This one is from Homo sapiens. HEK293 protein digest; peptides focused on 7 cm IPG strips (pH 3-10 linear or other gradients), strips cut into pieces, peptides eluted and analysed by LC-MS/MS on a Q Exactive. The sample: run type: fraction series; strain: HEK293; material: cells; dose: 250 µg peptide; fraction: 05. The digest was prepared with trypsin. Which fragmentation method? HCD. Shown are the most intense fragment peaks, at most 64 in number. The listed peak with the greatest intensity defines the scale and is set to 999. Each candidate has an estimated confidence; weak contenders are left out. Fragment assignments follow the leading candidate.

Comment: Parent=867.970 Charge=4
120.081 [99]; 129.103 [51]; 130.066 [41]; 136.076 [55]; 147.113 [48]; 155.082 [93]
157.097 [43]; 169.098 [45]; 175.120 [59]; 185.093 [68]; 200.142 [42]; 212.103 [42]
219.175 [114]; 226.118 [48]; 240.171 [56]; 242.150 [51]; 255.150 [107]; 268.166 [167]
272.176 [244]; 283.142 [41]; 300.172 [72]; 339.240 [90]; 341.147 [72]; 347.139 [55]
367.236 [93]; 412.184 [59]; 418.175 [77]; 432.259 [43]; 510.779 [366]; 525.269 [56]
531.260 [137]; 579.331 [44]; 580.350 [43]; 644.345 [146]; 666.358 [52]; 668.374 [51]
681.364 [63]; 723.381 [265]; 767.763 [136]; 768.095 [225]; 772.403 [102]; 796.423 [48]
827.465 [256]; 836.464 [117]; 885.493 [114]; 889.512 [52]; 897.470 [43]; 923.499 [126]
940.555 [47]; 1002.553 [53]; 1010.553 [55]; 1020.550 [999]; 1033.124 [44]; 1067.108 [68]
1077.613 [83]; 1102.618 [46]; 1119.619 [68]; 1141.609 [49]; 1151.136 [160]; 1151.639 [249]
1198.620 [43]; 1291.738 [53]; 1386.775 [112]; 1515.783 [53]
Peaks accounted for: 175.120 [y1]; 432.259 [y4]; 579.331 [y5]; 666.358 [y6]; 723.381 [y7]; 836.464 [y8]; 923.499 [y9]; 1020.550 [y10]; 510.779 [y10++]; 1119.619 [y11]; 1386.775 [y14]; 347.139 [b3]; 418.175 [b4]; 531.260 [b5]; 644.345 [b6]; 772.403 [b7]; 885.493 [b8]; 1141.609 [b10]; 1198.620 [b11]; 155.082 [b2-CH4SO]; 283.142 [b3-CH4SO]; 580.350 [b6-CH4SO]; 1077.613 [b10-CH4SO]; 157.097 [internal PS-CO]; 169.098 [internal AP]; 185.093 [internal PS]; 226.118 [internal APG]; 242.150 [internal LQ]; 268.166 [internal PGL]; 367.236 [internal PGLV]; 120.081 [immonium F]
Match: AM(+15.99)QALLQIQQGLQTLQTEAPGLVPSLGSFGISR
Confidence: firm
Modifications: oxidation on M2
Molecular formula: C152H254N42O48S
Cleavages seen: 18 of 32
Source protein: Ubiquilin-4 (UBQLN4, Q9NRR5)
Protein positions: 465-497
Residues the ladder does not order: A1-Q3, L12-A19, P20-L22, G30-S32